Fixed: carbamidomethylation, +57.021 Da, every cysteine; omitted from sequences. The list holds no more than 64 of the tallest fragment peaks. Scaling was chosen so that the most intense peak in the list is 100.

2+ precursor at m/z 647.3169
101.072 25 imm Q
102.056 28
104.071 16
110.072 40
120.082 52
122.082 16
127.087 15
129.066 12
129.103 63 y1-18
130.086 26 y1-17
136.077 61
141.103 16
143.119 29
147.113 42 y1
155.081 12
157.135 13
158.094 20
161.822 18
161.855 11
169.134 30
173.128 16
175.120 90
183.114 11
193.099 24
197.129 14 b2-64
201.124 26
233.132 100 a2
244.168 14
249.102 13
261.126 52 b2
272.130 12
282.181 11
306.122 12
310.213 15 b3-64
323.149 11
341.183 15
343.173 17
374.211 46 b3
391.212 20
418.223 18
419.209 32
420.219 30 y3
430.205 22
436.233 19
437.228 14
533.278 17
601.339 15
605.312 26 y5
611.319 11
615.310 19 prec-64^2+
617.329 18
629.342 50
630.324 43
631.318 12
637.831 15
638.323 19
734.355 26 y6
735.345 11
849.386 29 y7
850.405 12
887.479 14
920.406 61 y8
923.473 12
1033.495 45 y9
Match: M(ox)LLADQ(deam)GQSWK, probability 0.90 / M(ox)LLADQGQ(deam)SWK, probability 0.05
Too few site-determining ions to place the modification firmly.
Mods: oxidation on M1 and deamidation on Q6
Elemental formula: C56H88N14O19S
Calculated monoisotopic mass: 1292.6071 Da
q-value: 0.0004
Source protein: Glutathione S-transferase P (GSTP1, P09211)
Residues: 20-30
Precursor neutral mass: 1292.619 Da

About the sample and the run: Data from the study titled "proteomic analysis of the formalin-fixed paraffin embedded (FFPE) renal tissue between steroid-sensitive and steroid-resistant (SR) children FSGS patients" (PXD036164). Organism(s): Homo sapiens. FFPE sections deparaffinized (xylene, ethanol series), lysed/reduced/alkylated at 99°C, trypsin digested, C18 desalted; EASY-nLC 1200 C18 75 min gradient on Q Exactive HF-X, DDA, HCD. Recorded for this sample: material: kidney biopsy, formalin-fixed paraffin-embedded; clinical group: focal segmental glomerulosclerosis (children). The digest was prepared with trypsin. The peptide ions were fragmented by HCD.